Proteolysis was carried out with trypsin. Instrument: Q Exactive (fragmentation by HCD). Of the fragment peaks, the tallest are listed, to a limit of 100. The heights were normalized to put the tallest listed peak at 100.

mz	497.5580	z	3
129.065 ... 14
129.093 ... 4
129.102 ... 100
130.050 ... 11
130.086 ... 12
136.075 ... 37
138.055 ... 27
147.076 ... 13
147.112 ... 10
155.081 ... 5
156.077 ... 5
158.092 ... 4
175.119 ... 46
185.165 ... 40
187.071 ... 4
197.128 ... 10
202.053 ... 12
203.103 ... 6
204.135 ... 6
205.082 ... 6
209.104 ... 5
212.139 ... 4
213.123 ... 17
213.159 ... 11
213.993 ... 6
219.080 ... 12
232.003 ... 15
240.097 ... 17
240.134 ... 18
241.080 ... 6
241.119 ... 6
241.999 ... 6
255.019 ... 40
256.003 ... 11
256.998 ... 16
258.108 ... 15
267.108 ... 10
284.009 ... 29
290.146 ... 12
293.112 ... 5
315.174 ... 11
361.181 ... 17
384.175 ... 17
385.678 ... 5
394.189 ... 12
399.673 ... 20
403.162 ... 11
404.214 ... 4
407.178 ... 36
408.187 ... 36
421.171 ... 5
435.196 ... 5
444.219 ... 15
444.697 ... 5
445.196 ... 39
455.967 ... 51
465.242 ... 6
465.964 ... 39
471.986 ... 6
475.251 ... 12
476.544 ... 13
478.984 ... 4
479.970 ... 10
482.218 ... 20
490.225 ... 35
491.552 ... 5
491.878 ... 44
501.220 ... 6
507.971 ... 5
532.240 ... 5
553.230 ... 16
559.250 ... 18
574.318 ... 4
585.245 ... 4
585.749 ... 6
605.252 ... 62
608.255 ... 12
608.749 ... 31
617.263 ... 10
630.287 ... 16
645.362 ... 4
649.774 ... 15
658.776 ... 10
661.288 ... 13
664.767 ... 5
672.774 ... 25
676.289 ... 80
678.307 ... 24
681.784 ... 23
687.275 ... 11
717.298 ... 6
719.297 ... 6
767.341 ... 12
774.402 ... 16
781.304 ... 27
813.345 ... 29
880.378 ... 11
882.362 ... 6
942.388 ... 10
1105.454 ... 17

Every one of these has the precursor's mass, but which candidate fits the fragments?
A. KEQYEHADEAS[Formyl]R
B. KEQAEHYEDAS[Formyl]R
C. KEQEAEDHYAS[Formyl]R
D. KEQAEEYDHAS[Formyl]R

A - KEQYEHADEAS[Formyl]R. b and y ions that find a matching peak: 17 for A, 9 for B, 8 for C and 8 for D.

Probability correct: 90%
Annotation:
676.289  y6
605.252  y5
175.119  y1
491.878  precursor-NH3+++
136.075  Y immonium
408.187  b6++
407.178  y7++
490.225  y4
608.749  y10-NH3++
813.345  y7
672.774  y11-H2O++
678.307  b5
681.784  y11++
399.673  b6-NH3++
240.134  b2-H2O
361.181  y3
240.097  internal-EQ-H2O
1105.454  y9
553.230  y9++
258.108  internal-EQ
649.774  b11-H2O++
661.288  b5-NH3
290.146  y2
608.255  y10-H2O++
403.162  internal-EQY-H2O
617.263  y10++
942.388  y8
658.776  b11++
267.108  internal-EH
501.220  b8++
241.119  b2-NH3
209.104  internal-HA
421.171  internal-EQY
532.240  b4-NH3
435.196  b7-NH3++
293.112  internal-YE
491.552  precursor-H2O+++
187.071  internal-AD
158.092  y1-NH3